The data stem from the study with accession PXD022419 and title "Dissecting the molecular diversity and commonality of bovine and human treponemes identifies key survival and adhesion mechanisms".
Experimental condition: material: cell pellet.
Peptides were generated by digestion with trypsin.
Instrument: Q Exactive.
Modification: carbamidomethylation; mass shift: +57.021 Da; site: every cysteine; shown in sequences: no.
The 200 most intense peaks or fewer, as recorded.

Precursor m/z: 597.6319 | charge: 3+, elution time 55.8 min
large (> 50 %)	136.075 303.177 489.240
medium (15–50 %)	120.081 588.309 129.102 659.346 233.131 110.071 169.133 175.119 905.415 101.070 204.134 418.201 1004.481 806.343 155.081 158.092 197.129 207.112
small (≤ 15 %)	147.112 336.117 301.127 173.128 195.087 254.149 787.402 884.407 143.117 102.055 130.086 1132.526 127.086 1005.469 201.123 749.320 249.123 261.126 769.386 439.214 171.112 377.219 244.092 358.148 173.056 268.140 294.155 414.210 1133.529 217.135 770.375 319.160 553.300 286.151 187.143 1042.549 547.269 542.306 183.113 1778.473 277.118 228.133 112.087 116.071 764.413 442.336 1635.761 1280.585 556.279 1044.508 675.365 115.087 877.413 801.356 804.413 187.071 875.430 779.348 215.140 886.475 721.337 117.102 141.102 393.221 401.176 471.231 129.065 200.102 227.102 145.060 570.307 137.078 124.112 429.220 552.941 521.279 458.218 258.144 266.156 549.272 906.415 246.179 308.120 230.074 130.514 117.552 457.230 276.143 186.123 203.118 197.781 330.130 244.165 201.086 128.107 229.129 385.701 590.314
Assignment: N[Deamidated]GYLYHGVVQAVADGAR
Confidence: secure
Alternatives: none
Modifications: deamidation on N1 | Molecular formula: C79H119N23O25 | Calculated monoisotopic mass: 1789.8747 Da | Mass error: -0.5 ppm | Share of listed intensity explained: 59% | Bonds covered: 13 of 16 | Order not fixed by the main ion series: N1-G2, L4-Y5, G15-A16
Fragment matches:
* 101.070 = Imm-Q
* 110.071 = Imm-H
* 112.087 = Imm-R-17
* 129.065 = internal GA
* 136.075 = Imm-Y
* 137.078 = Imm-Y M+1
* 143.117 = internal AV-28
* 145.060 = a2
* 158.092 = y1-17
* 171.112 = internal AV
* 173.056 = b2
* 175.119 = y1
* 187.071 = internal AD
* 195.087 = internal HG
* 200.102 = internal QA
* 228.133 = internal VQ
* 229.129 = y2-17
* 244.092 = internal ADG
* 286.151 = y3-17
* 294.155 = internal HGV
* 301.127 = internal YH
* 303.177 = y3
* 308.120 = a3
* 336.117 = b3
* 358.148 = internal YHG
* 393.221 = internal HGVV
* 401.176 = y4-17
* 414.210 = internal LYH
* 418.201 = y4
* 471.231 = y5-18
* 489.240 = y5
* 588.309 = y6
* 590.314 = y12^2
* 659.346 = y7
* 749.320 = b6
* 769.386 = y8-18
* 770.375 = y8-17
* 787.402 = y8
* 806.343 = b7
* 877.413 = a8
* 886.475 = y9
* 905.415 = b8
* 906.415 = b8 M+1
* 1004.481 = b9
* 1042.549 = y11
* 1132.526 = b10
* 1133.529 = b10 M+1